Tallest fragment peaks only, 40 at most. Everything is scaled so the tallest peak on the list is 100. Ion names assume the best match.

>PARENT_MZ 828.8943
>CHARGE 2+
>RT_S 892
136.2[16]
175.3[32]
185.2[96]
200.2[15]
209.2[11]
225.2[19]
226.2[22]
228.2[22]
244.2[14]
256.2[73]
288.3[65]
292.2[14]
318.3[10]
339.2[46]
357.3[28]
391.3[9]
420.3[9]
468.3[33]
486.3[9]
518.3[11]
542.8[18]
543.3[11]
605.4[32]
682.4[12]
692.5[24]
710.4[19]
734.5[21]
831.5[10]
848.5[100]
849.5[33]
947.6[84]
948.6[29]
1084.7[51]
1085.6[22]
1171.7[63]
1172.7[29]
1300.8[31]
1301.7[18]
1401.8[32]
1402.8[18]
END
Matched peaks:
- y1, 175.3
- y2, 288.3
- y4, 518.3
- y5, 605.4
- y6, 734.5
- y7, 848.5
- y8, 947.6
- y9, 1084.7
- y9 2+, 542.8
- y10, 1171.7
- y11, 1300.8
- y12, 1401.8
- b2, 185.2
- b3, 256.2
- b4, 357.3
- b5, 486.3
- b7, 710.4
- y7-NH3, 831.5
- b4-H2O, 339.2
- b5-H2O, 468.3
- b7-H2O, 692.5
- a3, 228.2
- a7, 682.4
- y7 M+1, 849.5
- y8 M+1, 948.6
- y9 M+1, 1085.6
- y10 M+1, 1172.7
- y11 M+1, 1301.7
- y12 M+1, 1402.8
Rank 1: [Acetyl]-AAATESHVNESTEIR
Confidence in the match: 0.99
PTMs: acetylation on the N-terminus | Chemical formula: C67H109N21O28 | Calculated monoisotopic mass: 1655.7751 Da | Precursor error: -0.6 ppm | Explained intensity: 88% | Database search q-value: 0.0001 | Taxon: Apis mellifera

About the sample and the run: The analysed material came from Apis mellifera. Sample details: material: hemocytes; extract: cell-surface tryptic shaving peptides. The proteins underwent trypsin digestion. These are HCD spectra acquired on Orbitrap Exploris 240. Low-resolution MS/MS; allow 0.5 m/z on fragment masses.